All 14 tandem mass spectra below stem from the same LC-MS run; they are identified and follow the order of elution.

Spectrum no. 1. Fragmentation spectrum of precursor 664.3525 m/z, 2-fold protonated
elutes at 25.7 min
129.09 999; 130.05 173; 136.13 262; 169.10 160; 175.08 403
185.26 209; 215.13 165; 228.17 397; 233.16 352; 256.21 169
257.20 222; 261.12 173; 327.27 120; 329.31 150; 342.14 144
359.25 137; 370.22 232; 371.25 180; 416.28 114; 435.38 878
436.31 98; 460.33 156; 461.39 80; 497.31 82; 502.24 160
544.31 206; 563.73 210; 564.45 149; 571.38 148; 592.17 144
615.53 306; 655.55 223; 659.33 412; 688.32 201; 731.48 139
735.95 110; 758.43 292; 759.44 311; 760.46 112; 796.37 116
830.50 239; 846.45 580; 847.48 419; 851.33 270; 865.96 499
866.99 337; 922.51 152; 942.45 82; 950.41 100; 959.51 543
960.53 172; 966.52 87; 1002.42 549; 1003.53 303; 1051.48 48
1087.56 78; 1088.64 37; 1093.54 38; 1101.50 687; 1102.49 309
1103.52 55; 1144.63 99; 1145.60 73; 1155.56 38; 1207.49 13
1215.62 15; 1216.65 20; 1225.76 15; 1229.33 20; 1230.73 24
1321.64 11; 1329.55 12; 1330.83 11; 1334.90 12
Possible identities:
1. IAALQCMHALTR: 90%
What each peak is: 175.08 y1, 185.26 b2, 228.17 a3, 256.21 b3, 416.28 y7 2+, 460.33 y4, 497.31 b5, 655.55 p-H2O 2+, 731.48 b7, 851.33 b8-NH3, 922.51 b9-NH3, 942.45 y8-NH3, 959.51 y8, 960.53 y8 isotope

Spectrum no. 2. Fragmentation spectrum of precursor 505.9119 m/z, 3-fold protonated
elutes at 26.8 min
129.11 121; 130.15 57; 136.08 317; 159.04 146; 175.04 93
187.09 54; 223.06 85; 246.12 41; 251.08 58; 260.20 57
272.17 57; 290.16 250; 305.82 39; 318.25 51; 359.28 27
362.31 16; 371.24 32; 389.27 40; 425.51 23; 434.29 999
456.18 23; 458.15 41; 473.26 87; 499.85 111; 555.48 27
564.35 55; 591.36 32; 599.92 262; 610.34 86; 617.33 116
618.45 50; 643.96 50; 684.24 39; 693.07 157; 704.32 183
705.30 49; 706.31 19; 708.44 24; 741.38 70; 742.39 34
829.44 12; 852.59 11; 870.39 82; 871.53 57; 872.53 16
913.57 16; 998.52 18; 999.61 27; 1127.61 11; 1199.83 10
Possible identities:
1. MWAEKEMHNLAR: 99%
Theoretical neutral mass: 1514.7122 Da; Error: +1.1 ppm; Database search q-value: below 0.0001
What each peak is: 159.04 W immonium, 175.04 y1, 246.12 y2, 290.16 a2, 305.82 y5 2+, 318.25 b2, 359.28 y3, 389.27 b3, 473.26 y4, 564.35 y9 2+, 599.92 y10 2+, 610.34 y5, 693.07 y11 2+, 741.38 y6, 742.39 y6 isotope, 870.39 y7, 871.53 y7 isotope, 998.52 y8, 1127.61 y9

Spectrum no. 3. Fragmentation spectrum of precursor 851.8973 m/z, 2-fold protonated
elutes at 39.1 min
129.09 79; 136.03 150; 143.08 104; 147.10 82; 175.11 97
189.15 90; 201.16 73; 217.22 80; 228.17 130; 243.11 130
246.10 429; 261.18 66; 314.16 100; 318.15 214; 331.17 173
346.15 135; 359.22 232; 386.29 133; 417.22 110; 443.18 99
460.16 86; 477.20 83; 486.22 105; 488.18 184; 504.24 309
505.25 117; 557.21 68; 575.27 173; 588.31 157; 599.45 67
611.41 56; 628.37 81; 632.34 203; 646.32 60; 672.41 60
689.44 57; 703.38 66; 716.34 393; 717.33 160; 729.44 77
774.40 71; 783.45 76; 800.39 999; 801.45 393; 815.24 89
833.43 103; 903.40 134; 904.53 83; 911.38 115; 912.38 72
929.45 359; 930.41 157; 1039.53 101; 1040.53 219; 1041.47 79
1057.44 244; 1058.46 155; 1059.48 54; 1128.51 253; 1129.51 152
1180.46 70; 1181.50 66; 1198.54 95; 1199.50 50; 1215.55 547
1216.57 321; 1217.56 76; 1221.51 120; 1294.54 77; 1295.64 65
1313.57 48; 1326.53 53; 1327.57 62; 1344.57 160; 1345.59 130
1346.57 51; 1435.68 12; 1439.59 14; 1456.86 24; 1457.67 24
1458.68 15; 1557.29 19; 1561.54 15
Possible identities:
1. AACLESAQEPAGAWGNK: 90%
What each peak is: 129.09 y1-H2O, 143.08 b2, 147.10 y1, 228.17 b3-H2O, 243.11 y2-H2O, 246.10 b3, 261.18 y2, 318.15 y3, 331.17 a4, 359.22 b4, 460.16 a5, 486.22 y4-H2O, 488.18 b5, 504.24 y4, 505.25 y4 isotope, 557.21 b6-H2O, 575.27 b6 or y5, 599.45 y12-H2O 2+, 628.37 b7-H2O, 632.34 y6, 646.32 b7, 703.38 y7, 729.44 y14 2+, 774.40 b8, 783.45 y8-NH3, 800.39 y8, 801.45 y8 isotope, 903.40 b9, 904.53 b9 isotope, 911.38 y9-H2O, 929.45 y9, 930.41 y9 isotope, 1039.53 y10-H2O, 1040.53 y10-NH3, 1041.47 y10-NH3 isotope, 1057.44 y10, 1058.46 y10 isotope, 1128.51 y11 or b12, 1198.54 y12-NH3, 1199.50 b13, 1215.55 y12, 1216.57 y12 isotope, 1326.53 y13-H2O, 1327.57 y13-NH3, 1344.57 y13, 1345.59 y13 isotope, 1439.59 y14-H2O

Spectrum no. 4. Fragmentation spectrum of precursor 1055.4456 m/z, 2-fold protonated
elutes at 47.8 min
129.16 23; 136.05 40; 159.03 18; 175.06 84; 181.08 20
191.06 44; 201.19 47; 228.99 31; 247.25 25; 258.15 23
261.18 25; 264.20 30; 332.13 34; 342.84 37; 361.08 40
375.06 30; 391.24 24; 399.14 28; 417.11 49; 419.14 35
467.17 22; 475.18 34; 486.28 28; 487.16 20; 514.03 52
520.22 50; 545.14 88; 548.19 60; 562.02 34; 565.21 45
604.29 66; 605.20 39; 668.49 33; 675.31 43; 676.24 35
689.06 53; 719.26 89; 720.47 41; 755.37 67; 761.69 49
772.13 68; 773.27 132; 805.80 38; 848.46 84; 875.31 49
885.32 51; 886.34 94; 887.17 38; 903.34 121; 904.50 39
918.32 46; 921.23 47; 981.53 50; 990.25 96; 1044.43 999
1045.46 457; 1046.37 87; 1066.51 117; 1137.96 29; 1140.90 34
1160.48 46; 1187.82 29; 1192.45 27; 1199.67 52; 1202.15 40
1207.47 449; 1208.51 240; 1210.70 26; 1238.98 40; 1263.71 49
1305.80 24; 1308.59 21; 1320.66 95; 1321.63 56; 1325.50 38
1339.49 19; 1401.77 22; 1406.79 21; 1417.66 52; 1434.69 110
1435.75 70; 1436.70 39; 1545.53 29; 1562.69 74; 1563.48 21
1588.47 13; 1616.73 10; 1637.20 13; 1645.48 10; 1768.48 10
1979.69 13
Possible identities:
1. MPCSEQNLYPVEDENGER: 90%
What each peak is: 136.05 Y immonium, 175.06 y1, 201.19 a2, 228.99 b2, 332.13 b3, 361.08 y3, 391.24 a4, 419.14 b4, 475.18 y4, 520.22 a5, 548.19 b5, 604.29 y5, 676.24 b6, 719.26 y6, 773.27 b7-NH3, 848.46 y7, 875.31 a8, 885.32 b8-H2O, 886.34 b8-NH3, 887.17 b8-NH3 isotope, 903.34 b8, 904.50 b8 isotope, 990.25 y17 2+, 1044.43 y9, 1045.46 y9 isotope, 1066.51 b9, 1207.47 y10, 1208.51 y10 isotope, 1320.66 y11, 1321.63 y11 isotope, 1417.66 y12-NH3, 1434.69 y12, 1435.75 y12 isotope, 1562.69 y13

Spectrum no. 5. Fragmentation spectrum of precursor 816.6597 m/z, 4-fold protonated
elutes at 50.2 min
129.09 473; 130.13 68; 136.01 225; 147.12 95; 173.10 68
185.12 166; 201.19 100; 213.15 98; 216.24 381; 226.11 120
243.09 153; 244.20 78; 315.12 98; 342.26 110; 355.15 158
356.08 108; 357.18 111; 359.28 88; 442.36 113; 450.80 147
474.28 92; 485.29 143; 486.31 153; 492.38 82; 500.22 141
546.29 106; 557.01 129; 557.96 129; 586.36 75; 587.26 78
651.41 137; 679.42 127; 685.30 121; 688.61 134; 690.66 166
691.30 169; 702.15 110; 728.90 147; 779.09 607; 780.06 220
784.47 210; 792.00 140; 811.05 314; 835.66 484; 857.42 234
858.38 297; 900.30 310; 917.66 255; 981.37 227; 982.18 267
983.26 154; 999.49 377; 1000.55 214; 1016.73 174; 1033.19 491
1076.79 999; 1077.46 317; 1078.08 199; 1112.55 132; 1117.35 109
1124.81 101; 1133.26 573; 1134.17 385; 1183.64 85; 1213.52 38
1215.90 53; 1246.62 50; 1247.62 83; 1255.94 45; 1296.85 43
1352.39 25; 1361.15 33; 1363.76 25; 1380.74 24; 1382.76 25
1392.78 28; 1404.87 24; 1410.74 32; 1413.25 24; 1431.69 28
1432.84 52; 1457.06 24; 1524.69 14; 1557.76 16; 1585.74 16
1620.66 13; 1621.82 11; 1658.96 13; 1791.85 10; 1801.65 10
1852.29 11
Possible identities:
1. SKPESNEQVLSCEYITLNEPKREDDVIK: 90%
What each peak is: 129.09 y1-H2O, 136.01 Y immonium, 147.12 y1, 216.24 b2, 243.09 y2-NH3, 342.26 y3-NH3, 359.28 y3, 442.36 b4, 450.80 b8 2+, 474.28 y4, 500.22 b9 2+, 557.01 b10 2+, 779.09 y13 2+, 835.66 y14 2+, 857.42 y7-NH3, 900.30 b8, 981.37 y16 2+ or b9-H2O, 999.49 b9, 1000.55 b9 isotope, 1033.19 y17 2+, 1076.79 y18 2+, 1112.55 b10, 1133.26 y19 2+, 1246.62 y21 2+, 1431.69 b13

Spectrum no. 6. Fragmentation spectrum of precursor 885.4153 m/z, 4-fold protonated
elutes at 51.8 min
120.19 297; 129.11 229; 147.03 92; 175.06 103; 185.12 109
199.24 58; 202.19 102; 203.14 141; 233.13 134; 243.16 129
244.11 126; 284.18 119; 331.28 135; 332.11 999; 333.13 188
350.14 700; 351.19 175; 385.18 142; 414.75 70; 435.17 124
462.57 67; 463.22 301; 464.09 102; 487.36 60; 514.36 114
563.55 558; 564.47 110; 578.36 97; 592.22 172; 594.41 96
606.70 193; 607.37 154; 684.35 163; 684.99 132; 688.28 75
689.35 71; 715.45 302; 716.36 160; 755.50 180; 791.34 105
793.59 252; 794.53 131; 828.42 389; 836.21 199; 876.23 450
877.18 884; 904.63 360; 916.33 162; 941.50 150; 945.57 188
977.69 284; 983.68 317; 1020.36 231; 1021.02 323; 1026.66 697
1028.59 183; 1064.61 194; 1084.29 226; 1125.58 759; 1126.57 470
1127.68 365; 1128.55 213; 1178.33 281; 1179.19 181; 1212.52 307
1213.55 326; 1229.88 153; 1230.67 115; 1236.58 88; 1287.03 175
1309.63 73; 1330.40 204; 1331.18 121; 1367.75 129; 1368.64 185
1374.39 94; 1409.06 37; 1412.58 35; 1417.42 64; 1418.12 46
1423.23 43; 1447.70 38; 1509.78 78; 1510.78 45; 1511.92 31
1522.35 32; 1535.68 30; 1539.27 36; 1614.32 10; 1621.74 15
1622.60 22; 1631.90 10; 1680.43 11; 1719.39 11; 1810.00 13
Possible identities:
1. DSFIENSSSNCTSGSSKPNSPSISPSILSNTEHK: 90%
What each peak is: 120.19 F immonium, 129.11 y1-H2O, 147.03 y1, 175.06 a2, 185.12 b2-H2O, 203.14 b2, 284.18 y2, 332.11 b3-H2O, 350.14 b3, 351.19 b3 isotope, 414.75 y7 2+, 435.17 a4, 463.22 b4, 464.09 b4 isotope, 514.36 y4, 563.55 y10 2+, 592.22 b5, 688.28 b6-H2O, 715.45 y6, 716.36 y6 isotope, 755.50 y14 2+, 828.42 y7, 904.63 y17 2+, 916.33 y27 3+, 941.50 y8, 1028.59 y9, 1084.29 y21 2+, 1125.58 y10, 1126.57 y10 isotope, 1178.33 y23 2+, 1212.52 y11, 1229.88 y24 2+, 1287.03 y25 2+, 1330.40 y26 2+, 1417.42 y28 2+, 1509.78 y14, 1510.78 y14 isotope

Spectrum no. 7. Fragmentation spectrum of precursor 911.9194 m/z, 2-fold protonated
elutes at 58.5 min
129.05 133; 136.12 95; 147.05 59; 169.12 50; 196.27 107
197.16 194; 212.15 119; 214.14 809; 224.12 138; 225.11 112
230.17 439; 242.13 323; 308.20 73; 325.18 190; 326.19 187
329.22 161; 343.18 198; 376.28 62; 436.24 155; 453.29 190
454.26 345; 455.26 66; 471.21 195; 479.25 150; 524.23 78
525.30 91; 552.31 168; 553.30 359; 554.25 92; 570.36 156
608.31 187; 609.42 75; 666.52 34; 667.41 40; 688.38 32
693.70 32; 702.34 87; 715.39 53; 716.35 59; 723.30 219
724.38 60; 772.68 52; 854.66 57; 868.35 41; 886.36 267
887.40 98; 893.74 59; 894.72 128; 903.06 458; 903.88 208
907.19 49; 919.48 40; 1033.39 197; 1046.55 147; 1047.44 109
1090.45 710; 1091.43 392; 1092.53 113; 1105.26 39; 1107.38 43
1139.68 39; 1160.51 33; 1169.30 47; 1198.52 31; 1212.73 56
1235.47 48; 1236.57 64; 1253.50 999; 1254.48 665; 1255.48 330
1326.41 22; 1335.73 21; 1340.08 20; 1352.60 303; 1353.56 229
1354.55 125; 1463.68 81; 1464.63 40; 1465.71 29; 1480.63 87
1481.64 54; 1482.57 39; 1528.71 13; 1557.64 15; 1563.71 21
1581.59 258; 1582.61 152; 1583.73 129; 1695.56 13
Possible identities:
1. QITQVYGFYDECQTK: 90%
What each peak is: 129.05 y1-H2O, 136.12 Y immonium, 147.05 y1, 214.14 a2, 224.12 b2-H2O, 230.17 y2-H2O, 242.13 b2, 325.18 b3-H2O, 343.18 b3, 376.28 y3, 453.29 b4-H2O, 454.26 b4-NH3, 455.26 b4-NH3 isotope, 471.21 b4, 479.25 y4, 552.31 b5-H2O, 553.30 b5-NH3, 554.25 b5-NH3 isotope, 570.36 b5, 608.31 y5, 609.42 y5 isotope, 715.39 b6-H2O, 716.35 b6-NH3, 723.30 y6, 724.38 y6 isotope, 868.35 y7-H2O, 886.36 y7, 887.40 y7 isotope, 903.06 p-H2O 2+, 919.48 b8-H2O, 1033.39 y8, 1090.45 y9, 1091.43 y9 isotope, 1198.52 b10-NH3, 1235.47 y10-H2O, 1236.57 y10-NH3, 1253.50 y10, 1254.48 y10 isotope, 1352.60 y11, 1353.56 y11 isotope, 1463.68 y12-NH3, 1464.63 y12-NH3 isotope, 1480.63 y12, 1481.64 y12 isotope, 1557.64 b13-H2O, 1563.71 y13-H2O, 1581.59 y13, 1582.61 y13 isotope

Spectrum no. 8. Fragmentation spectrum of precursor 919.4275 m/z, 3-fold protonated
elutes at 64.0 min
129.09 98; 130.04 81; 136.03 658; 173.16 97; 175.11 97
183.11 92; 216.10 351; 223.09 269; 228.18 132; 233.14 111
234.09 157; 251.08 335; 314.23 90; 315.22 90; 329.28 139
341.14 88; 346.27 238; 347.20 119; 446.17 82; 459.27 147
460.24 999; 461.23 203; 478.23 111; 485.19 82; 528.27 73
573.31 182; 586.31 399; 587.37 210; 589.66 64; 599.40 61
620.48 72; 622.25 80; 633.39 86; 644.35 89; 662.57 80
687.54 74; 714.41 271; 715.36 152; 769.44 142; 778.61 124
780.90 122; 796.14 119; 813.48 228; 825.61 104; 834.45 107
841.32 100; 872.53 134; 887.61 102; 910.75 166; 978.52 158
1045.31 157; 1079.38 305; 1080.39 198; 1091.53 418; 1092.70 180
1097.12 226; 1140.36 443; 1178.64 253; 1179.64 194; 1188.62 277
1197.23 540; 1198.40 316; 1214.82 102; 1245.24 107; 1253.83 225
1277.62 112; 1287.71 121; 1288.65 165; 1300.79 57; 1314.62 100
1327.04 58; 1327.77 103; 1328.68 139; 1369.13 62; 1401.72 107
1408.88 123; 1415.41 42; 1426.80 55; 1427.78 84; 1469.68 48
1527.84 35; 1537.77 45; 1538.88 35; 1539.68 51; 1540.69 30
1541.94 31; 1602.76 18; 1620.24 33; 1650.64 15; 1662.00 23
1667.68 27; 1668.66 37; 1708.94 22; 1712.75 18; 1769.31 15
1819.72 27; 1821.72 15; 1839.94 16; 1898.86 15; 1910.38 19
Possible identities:
1. YSINSCSVNGGHEMVVTGSNFLPESK: 90%
What each peak is: 129.09 y1-H2O, 136.03 Y immonium, 216.10 y2-H2O, 223.09 a2, 233.14 b2-H2O, 234.09 y2, 251.08 b2, 460.24 y4, 478.23 b4, 573.31 y5, 589.66 y11 2+, 769.44 y14 2+, 780.90 b15-H2O 2+, 834.45 y7, 978.52 y9, 1045.31 y20 2+, 1079.38 y10, 1080.39 y10 isotope, 1140.36 y22 2+, 1178.64 y11, 1179.64 y11 isotope, 1197.23 y23 2+, 1253.83 y24 2+, 1277.62 y12, 1537.77 y14, 1538.88 y14 isotope

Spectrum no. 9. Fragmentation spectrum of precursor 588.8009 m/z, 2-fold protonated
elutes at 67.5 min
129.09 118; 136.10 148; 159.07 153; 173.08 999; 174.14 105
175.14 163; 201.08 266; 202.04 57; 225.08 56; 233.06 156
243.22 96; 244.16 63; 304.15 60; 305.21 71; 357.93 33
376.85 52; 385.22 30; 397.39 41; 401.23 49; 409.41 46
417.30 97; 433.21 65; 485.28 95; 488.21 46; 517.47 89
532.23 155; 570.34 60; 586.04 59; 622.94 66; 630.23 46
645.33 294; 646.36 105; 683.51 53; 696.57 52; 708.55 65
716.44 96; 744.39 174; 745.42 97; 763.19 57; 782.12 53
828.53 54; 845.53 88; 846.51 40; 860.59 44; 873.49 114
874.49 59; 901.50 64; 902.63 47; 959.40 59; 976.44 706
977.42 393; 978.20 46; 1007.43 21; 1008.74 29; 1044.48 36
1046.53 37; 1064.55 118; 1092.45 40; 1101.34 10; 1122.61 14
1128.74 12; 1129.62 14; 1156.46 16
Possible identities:
1. SICEVLDLER: 90%
What each peak is: 173.08 a2, 175.14 y1, 201.08 b2, 417.30 y3, 433.21 b4, 532.23 y4 or b5, 645.33 y5 or b6, 744.39 y6, 745.42 y6 isotope, 873.49 y7, 874.49 y7 isotope, 959.40 y8-NH3, 976.44 y8, 977.42 y8 isotope

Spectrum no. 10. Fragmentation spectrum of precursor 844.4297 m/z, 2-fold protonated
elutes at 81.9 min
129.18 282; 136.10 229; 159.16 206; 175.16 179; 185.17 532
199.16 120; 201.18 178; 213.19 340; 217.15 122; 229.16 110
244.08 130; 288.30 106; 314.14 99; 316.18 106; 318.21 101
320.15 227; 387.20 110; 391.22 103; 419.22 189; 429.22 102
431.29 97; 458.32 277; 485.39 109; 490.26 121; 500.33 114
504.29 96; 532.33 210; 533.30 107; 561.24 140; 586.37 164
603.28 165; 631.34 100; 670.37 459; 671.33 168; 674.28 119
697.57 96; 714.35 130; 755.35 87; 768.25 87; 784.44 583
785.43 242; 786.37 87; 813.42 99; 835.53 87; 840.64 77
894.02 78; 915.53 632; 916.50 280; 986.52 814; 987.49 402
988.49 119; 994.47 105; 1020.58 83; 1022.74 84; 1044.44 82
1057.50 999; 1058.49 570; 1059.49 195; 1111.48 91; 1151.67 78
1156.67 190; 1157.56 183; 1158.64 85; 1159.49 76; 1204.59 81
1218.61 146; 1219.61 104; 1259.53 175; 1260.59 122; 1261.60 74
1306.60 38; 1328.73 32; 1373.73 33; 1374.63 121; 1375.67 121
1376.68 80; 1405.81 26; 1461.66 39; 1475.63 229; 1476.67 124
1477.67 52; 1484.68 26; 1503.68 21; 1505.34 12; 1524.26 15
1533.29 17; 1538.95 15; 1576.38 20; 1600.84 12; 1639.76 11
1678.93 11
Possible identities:
1. LVTDCVAAMNPDAVLR: 90%
What each peak is: 175.16 y1, 185.17 a2, 213.19 b2, 288.30 y2, 314.14 b3, 387.20 y3, 429.22 b4, 458.32 y4, 504.29 a5, 532.33 b5, 603.28 a6, 631.34 b6, 670.37 y6, 671.33 y6 isotope, 674.28 a7, 755.35 b8-H2O, 784.44 y7, 785.43 y7 isotope, 835.53 p-H2O 2+, 915.53 y8, 916.50 y8 isotope, 986.52 y9, 987.49 y9 isotope, 1057.50 y10, 1058.49 y10 isotope, 1156.67 y11, 1259.53 y12, 1260.59 y12 isotope, 1374.63 y13, 1375.67 y13 isotope, 1475.63 y14, 1476.67 y14 isotope

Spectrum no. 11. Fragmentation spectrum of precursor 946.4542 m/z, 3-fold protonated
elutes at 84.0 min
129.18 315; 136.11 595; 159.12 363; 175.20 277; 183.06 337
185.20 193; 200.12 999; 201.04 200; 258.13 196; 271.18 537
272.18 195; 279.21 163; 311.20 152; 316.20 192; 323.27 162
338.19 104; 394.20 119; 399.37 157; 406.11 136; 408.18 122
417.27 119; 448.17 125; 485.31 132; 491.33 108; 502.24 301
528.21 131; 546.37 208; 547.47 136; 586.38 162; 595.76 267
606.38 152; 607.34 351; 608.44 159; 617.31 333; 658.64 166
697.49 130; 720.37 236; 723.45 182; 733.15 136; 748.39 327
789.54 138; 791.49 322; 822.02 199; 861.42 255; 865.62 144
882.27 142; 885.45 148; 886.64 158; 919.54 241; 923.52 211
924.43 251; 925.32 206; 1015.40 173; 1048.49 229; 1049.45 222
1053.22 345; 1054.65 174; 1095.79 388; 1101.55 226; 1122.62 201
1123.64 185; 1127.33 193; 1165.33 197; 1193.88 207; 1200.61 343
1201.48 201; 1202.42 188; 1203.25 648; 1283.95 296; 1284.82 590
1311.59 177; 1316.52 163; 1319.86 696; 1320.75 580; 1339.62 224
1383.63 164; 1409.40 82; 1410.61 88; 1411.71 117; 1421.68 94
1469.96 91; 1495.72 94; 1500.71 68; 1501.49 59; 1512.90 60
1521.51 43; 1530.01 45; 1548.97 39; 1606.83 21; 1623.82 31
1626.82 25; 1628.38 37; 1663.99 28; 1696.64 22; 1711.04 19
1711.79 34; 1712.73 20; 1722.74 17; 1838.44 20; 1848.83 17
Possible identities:
1. AQAYGELGSLHSQLGNYEQAISCLER: 90%
What each peak is: 136.11 Y immonium, 175.20 y1, 200.12 b2, 271.18 b3, 399.37 y3-H2O, 417.27 y3, 491.33 b5, 502.24 y4-H2O, 606.38 y10 2+, 607.34 y5, 608.44 y5 isotope, 720.37 y6, 748.39 y13 2+, 791.49 y7, 886.64 b17-H2O 2+, 919.54 y8, 924.43 y16 2+, 1048.49 y9, 1053.22 y19 2+, 1165.33 y21-H2O 2+, 1319.86 y24 2+, 1383.63 y25 2+, 1495.72 y13, 1512.90 b15, 1606.83 y14-NH3, 1623.82 y14, 1626.82 b16, 1711.04 y15

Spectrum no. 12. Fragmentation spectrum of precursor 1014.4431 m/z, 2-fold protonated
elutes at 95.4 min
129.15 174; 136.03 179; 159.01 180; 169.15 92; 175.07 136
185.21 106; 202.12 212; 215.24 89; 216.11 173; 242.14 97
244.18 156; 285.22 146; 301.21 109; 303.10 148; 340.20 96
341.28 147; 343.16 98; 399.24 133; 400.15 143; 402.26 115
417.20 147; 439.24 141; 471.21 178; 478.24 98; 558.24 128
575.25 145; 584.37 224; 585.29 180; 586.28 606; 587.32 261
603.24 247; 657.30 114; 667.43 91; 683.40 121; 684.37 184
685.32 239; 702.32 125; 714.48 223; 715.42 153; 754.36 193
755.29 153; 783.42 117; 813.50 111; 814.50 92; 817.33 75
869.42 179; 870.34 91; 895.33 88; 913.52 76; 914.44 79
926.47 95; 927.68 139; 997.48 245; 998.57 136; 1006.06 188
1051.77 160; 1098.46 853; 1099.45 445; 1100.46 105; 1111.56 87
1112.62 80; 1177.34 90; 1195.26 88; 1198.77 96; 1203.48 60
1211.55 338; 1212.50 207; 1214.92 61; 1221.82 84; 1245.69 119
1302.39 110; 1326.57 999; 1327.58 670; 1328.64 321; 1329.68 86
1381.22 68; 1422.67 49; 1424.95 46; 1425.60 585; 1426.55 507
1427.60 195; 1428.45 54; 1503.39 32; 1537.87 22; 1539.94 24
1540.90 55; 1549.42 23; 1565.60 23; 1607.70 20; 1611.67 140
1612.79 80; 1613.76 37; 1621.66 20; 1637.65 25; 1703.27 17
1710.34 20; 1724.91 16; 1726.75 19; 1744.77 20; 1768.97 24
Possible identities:
1. SNTNWVDITQDFEEACR: 90%
What each peak is: 159.01 W immonium, 175.07 y1, 185.21 b2-NH3, 202.12 b2, 285.22 b3-H2O, 303.10 b3, 399.24 b4-H2O, 400.15 b4-NH3, 417.20 b4, 478.24 y4, 575.25 a5, 586.28 b5-NH3, 587.32 b5-NH3 isotope, 603.24 b5, 684.37 b6-H2O, 685.32 b6-NH3, 702.32 b6, 754.36 y6, 817.33 b7, 869.42 y7, 870.34 y7 isotope, 913.52 b8-NH3, 997.48 y8, 998.57 y8 isotope, 1098.46 y9, 1099.45 y9 isotope, 1211.55 y10, 1212.50 y10 isotope, 1326.57 y11, 1327.58 y11 isotope, 1425.60 y12, 1426.55 y12 isotope, 1611.67 y13, 1612.79 y13 isotope

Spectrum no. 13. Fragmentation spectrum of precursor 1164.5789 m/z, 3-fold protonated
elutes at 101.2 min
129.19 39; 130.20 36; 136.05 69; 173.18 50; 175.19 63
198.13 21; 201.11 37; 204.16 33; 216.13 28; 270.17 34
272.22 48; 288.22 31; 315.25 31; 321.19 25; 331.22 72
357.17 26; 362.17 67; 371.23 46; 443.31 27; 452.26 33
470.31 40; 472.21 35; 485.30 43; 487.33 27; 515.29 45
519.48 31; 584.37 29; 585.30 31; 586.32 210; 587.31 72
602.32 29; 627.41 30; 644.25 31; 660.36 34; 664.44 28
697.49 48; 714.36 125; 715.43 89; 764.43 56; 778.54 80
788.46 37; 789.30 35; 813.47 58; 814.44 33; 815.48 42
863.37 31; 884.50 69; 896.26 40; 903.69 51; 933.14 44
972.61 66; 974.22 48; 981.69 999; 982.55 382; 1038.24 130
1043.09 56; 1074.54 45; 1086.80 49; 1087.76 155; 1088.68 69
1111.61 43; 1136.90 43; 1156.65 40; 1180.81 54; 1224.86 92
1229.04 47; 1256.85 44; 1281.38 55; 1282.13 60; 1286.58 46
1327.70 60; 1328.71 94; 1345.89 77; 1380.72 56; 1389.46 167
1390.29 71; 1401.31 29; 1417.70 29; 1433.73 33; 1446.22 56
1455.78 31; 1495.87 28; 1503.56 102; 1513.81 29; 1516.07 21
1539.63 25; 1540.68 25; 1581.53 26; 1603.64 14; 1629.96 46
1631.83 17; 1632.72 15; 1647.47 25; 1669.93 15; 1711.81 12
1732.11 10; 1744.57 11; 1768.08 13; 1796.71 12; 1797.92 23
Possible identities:
1. SISTVNLSENSSVVIPPPDYLECLSMGAAADRR: 90%
What each peak is: 136.05 Y immonium, 173.18 a2, 175.19 y1, 201.11 b2, 270.17 b3-H2O, 288.22 b3, 331.22 y2, 371.23 b4-H2O, 470.31 b5-H2O, 585.30 b6-NH3, 602.32 b6, 884.50 y16 2+, 933.14 y17 2+, 981.69 y18 2+, 1038.24 y19 2+, 1087.76 y20 2+, 1180.81 y22 2+, 1281.38 y24 2+, 1345.89 y25 2+, 1389.46 y26 2+, 1417.70 b14, 1513.81 b15-NH3

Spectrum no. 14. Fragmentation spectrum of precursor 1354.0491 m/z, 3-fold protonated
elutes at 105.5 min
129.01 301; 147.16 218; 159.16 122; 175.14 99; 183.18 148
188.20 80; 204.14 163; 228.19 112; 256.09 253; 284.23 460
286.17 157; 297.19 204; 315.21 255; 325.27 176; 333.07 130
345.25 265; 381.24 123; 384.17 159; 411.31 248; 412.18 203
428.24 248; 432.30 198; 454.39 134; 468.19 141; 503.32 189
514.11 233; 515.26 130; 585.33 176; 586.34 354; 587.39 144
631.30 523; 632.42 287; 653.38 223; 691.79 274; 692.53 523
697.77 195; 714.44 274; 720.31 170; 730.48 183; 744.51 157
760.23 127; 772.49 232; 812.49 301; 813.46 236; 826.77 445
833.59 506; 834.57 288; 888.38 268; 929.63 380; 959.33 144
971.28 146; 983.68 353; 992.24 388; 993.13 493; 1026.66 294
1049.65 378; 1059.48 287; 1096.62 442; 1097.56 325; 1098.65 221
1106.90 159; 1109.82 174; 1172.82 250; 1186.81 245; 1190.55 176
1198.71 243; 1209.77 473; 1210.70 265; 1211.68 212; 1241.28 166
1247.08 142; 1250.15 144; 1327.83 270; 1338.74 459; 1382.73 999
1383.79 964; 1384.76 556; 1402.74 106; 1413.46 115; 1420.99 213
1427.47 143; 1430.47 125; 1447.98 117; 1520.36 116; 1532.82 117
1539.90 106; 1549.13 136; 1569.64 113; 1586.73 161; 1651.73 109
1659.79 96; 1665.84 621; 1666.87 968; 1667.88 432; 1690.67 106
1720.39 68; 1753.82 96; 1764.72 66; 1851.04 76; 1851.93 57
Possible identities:
1. KGAGNPQASTLALQSNITQCLLGQPWPLNEAQVQASVVK: 90%
What each peak is: 129.01 y1-H2O or b3 2+, 147.16 y1, 159.16 W immonium, 228.19 y2-H2O, 286.17 a4, 297.19 b4-NH3, 345.25 y3, 428.24 b5, 432.30 y4, 503.32 y5, 631.30 y6, 632.42 y6 isotope, 653.38 b7, 730.48 y7, 826.77 b17 2+, 833.59 y15 2+, 929.63 y9, 983.68 b20-H2O 2+, 992.24 b20 2+, 1096.62 b12, 1097.56 b12 isotope, 1172.82 y11, 1209.77 b13, 1210.70 b13 isotope, 1247.08 b25 2+, 1382.73 y13, 1383.79 y13 isotope, 1651.73 b17, 1665.84 y15 or b32 2+, 1851.04 y17, 1851.93 y17 isotope

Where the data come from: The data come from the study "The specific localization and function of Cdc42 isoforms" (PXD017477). The sample was sourced from Homo sapiens. The sample: strain: HEK; material: cell lysate; extract: GFP-Trap immunoprecipitation, on-bead trypsin/LysC digest; time: 2 days after transfection. The proteins underwent trypsin digestion. Spectra from Orbitrap Fusion, fragmentation method HCD. Expect fragment mass errors of up to 0.5 m/z.